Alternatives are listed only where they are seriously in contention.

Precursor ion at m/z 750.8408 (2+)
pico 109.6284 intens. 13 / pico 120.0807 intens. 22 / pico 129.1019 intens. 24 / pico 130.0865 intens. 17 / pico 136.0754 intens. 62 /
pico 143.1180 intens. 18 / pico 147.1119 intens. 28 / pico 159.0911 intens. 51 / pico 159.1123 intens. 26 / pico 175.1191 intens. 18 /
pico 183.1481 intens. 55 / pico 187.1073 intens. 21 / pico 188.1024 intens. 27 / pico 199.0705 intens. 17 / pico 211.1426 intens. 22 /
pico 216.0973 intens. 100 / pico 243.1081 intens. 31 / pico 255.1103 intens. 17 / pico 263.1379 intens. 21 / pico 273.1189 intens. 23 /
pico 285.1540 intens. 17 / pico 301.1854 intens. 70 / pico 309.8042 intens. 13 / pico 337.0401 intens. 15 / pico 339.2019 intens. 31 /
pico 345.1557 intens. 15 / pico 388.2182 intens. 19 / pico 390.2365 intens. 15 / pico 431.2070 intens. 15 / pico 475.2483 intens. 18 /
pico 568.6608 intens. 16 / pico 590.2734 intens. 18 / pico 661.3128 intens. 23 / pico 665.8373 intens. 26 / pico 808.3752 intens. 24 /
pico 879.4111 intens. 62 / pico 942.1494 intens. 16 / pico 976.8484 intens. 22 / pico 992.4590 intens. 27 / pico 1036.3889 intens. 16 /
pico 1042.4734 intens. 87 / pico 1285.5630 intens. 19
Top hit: NTGWYAFADSSPGK
Estimated probability: 99%
PTMs: none
Theoretical neutral mass: 1499.6681 Da
Backbone bonds with an ion: 11 of 13
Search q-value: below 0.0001
Protein: MAM and LDL-receptor class A domain-containing protein 1 (TRIADDRAFT_59472, B3S5T8)
Residues: 4640-4653
Measured neutral mass: 1499.667 Da
What each peak is:
pico 109.6284 intens. 13 = none / pico 120.0807 intens. 22 = immonium F / pico 129.1019 intens. 24 = y1-H2O / pico 130.0865 intens. 17 = y1-NH3 / pico 136.0754 intens. 62 = immonium Y /
pico 143.1180 intens. 18 = none / pico 147.1119 intens. 28 = y1 / pico 159.0911 intens. 51 = immonium W / pico 159.1123 intens. 26 = none / pico 175.1191 intens. 18 = none /
pico 183.1481 intens. 55 = none / pico 187.1073 intens. 21 = y2-NH3 / pico 188.1024 intens. 27 = a2 / pico 199.0705 intens. 17 = b2-NH3 / pico 211.1426 intens. 22 = none /
pico 216.0973 intens. 100 = b2 / pico 243.1081 intens. 31 = none / pico 255.1103 intens. 17 = b3-H2O / pico 263.1379 intens. 21 = none / pico 273.1189 intens. 23 = b3 /
pico 285.1540 intens. 17 = none / pico 301.1854 intens. 70 = y3 / pico 309.8042 intens. 13 = none / pico 337.0401 intens. 15 = none / pico 339.2019 intens. 31 = none /
pico 345.1557 intens. 15 = TGW internal / pico 388.2182 intens. 19 = y4 / pico 390.2365 intens. 15 = none / pico 431.2070 intens. 15 = y9-H2O²⁺ / pico 475.2483 intens. 18 = y5 /
pico 568.6608 intens. 16 = none / pico 590.2734 intens. 18 = y6 / pico 661.3128 intens. 23 = y7 / pico 665.8373 intens. 26 = none / pico 808.3752 intens. 24 = y8 /
pico 879.4111 intens. 62 = y9 / pico 942.1494 intens. 16 = none / pico 976.8484 intens. 22 = none / pico 992.4590 intens. 27 = none / pico 1036.3889 intens. 16 = none /
pico 1042.4734 intens. 87 = y10 / pico 1285.5630 intens. 19 = y12

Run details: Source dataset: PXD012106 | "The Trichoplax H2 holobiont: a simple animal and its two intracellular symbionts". The sample was obtained from Trichoplax sp. H2. Sample details: material: whole animals. Digestion was done with trypsin. The peptide ions were fragmented by HCD; the mass spectrometer was Q Exactive.